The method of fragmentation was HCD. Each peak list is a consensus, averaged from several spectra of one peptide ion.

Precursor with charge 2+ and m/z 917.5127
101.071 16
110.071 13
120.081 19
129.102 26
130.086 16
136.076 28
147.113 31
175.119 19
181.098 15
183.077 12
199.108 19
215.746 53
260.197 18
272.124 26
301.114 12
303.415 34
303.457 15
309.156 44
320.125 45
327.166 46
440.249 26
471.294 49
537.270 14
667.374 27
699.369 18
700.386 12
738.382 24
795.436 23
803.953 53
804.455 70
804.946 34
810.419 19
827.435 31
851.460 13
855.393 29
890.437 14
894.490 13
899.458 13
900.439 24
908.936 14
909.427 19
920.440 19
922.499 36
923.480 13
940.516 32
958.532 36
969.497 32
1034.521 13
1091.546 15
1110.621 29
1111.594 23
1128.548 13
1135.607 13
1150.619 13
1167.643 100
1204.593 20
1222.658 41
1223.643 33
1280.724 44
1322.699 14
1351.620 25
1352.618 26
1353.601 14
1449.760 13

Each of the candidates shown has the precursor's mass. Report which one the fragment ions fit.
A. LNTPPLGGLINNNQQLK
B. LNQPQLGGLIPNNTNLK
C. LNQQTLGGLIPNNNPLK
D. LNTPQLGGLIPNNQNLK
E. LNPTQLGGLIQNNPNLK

Choice E (LNPTQLGGLIQNNPNLK).

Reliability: confident, 99%
Annotated peaks:
mz,ion
147.113,y1
260.197,y2
471.294,y4
699.369,y6
827.435,y7
940.516,y8
1110.621,y10
1167.643,y11
1280.724,y12
803.953,y15^2
667.374,b6
894.490,b9
129.102,y1-H2O
130.086,y1-NH3
810.419,y7-NH3
923.480,y8-NH3
1150.619,y11-NH3
795.436,y15-NH3^2
537.270,b5-NH3
309.156,internal PTQ-H2O
327.166,internal PTQ
440.249,internal PTQL
101.071,immonium Q
804.455,y15^2 13C
804.946,y15^2 13C2